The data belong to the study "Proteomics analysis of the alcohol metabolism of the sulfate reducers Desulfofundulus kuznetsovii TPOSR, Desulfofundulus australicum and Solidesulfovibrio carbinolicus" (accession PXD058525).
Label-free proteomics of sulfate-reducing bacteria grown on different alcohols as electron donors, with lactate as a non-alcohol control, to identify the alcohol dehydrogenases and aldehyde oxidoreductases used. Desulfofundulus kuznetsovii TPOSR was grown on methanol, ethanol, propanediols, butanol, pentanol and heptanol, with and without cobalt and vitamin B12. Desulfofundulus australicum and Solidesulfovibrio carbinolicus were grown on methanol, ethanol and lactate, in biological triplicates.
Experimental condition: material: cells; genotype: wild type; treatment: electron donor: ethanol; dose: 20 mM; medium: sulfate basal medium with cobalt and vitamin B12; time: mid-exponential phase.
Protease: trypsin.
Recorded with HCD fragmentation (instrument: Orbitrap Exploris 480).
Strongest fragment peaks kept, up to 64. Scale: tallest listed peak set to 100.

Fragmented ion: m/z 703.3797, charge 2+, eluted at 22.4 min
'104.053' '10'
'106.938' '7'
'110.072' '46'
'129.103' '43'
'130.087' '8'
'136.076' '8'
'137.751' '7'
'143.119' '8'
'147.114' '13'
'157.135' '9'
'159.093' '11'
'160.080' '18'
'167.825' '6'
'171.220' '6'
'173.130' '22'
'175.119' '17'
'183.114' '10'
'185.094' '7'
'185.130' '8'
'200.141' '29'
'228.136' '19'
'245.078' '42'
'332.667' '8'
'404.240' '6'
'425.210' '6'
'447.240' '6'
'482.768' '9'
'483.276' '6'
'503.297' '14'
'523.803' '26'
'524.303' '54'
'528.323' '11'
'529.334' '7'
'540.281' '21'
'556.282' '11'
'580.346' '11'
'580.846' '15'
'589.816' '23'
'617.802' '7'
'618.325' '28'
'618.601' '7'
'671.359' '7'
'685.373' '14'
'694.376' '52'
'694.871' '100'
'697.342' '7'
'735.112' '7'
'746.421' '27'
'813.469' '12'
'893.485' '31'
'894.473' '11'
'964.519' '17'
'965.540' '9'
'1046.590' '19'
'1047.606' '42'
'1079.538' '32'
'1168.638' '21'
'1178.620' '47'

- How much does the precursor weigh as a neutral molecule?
  Multiplying (m/z − 1.00728) by 2 gives a neutral mass of 1404.745 Da.

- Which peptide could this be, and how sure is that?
  QVVDAFKDVASAR
How sure: 0.99

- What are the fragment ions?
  {"175.119": "y1 +R", "503.297": "y5", "618.325": "y6 +D", "746.421": "y7 +K", "893.485": "y8 +F", "964.519": "y9 +A", "482.768": "y9++", "1079.538": "y10 +D", "540.281": "y10++", "1178.620": "y11 +V", "589.816": "y11++", "228.136": "b2 +QV", "425.210": "b4-NH3", "200.141": "a2", "694.376": "p-H2O++", "694.871": "p-NH3++"}